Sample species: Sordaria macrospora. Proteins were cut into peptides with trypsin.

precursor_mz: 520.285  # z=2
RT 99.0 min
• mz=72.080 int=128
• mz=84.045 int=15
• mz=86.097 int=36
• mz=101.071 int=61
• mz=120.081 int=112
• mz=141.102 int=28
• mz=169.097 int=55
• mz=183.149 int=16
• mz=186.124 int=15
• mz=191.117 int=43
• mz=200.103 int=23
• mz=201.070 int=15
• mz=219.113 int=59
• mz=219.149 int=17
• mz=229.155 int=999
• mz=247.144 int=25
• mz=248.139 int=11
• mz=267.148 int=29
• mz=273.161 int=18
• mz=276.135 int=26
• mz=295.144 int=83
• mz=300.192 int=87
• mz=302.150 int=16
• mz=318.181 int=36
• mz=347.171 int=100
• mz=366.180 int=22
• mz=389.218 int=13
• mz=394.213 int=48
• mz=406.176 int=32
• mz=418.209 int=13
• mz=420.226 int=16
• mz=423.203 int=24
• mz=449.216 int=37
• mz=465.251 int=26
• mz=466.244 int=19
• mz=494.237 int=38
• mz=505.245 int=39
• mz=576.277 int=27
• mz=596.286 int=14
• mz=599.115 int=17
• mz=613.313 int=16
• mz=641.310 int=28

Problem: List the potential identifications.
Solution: FAQFFVAPL
Estimated confidence: 99%

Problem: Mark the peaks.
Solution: y2 229.155; immonium V 72.080; immonium F 120.081; b3 347.171; y3 300.192; FF internal 295.144; immonium Q 101.071; b2 219.113; AP internal 169.097; FFV internal 394.213; a2 191.117; b4 494.237; immonium L/I 86.097; FVA internal 318.181; FF-CO internal 267.148; b5 641.310; AP-CO internal 141.102; FFVA internal 465.251; QF internal 276.135; FV internal 247.144; QFF internal 423.203; AQ internal 200.103; a4 466.244; FV-CO internal 219.149; a5 613.313; immonium Q-NH3 84.045; QF-CO internal 248.139

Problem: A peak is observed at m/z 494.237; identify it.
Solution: It is b4 at m/z 494.237: the first 4 residues (FAQF), charge 1+.

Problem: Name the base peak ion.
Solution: That peak, m/z 229.155, is y2: the last 2 residues (PL), charge 1+.

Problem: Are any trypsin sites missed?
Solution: Missed cleavages: none.